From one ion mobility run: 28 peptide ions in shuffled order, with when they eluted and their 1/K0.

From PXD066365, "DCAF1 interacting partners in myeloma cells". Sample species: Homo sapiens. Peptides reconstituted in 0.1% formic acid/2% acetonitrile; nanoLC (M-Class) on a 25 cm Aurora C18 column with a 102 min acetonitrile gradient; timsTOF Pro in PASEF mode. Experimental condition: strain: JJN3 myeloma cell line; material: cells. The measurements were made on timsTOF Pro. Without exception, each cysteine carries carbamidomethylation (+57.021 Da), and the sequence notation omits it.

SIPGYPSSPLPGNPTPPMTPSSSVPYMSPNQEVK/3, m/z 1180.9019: 95.3 min, 1/K0 1.071
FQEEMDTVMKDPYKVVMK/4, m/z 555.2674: 81.5 min, 1/K0 0.835
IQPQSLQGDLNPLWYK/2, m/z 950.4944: 93.5 min, 1/K0 1.132
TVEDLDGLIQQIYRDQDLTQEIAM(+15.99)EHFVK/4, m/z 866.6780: 110.6 min, 1/K0 1.023
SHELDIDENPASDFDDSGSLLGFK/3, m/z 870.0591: 98.3 min, 1/K0 0.973
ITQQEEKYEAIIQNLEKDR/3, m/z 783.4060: 84.2 min, 1/K0 0.987
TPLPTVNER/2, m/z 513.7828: 45.4 min, 1/K0 0.840
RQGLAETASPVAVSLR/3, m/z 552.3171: 61.1 min, 1/K0 0.818
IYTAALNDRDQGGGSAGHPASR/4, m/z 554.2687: 38.8 min, 1/K0 0.849
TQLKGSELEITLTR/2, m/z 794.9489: 66.3 min, 1/K0 1.041
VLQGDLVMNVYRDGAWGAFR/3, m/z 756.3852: 99.9 min, 1/K0 1.003
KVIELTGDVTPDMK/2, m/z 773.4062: 63.9 min, 1/K0 1.003
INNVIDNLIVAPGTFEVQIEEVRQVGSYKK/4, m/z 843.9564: 106.0 min, 1/K0 1.014
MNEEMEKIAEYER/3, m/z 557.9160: 62.9 min, 1/K0 0.833
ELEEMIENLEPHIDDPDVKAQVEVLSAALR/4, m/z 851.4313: 110.5 min, 1/K0 1.032
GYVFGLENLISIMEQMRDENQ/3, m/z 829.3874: 118.7 min, 1/K0 0.967
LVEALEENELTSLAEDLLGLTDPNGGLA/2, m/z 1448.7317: 119.2 min, 1/K0 1.426
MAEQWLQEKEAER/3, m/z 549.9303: 54.3 min, 1/K0 0.796
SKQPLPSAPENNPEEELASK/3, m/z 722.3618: 58.6 min, 1/K0 0.881
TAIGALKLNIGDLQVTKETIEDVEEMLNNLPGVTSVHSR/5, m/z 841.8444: 116.4 min, 1/K0 1.041
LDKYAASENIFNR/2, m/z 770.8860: 59.2 min, 1/K0 1.017
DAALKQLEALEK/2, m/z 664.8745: 71.3 min, 1/K0 0.946
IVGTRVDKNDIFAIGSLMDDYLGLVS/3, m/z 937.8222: 116.0 min, 1/K0 1.001
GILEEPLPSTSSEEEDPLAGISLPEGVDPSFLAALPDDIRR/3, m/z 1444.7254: 113.5 min, 1/K0 1.232
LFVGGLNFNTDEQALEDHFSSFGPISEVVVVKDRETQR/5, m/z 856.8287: 107.4 min, 1/K0 1.007
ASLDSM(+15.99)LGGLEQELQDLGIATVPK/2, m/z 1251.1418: 113.6 min, 1/K0 1.283
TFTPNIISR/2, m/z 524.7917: 62.3 min, 1/K0 0.846
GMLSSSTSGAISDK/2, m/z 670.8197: 49.1 min, 1/K0 0.960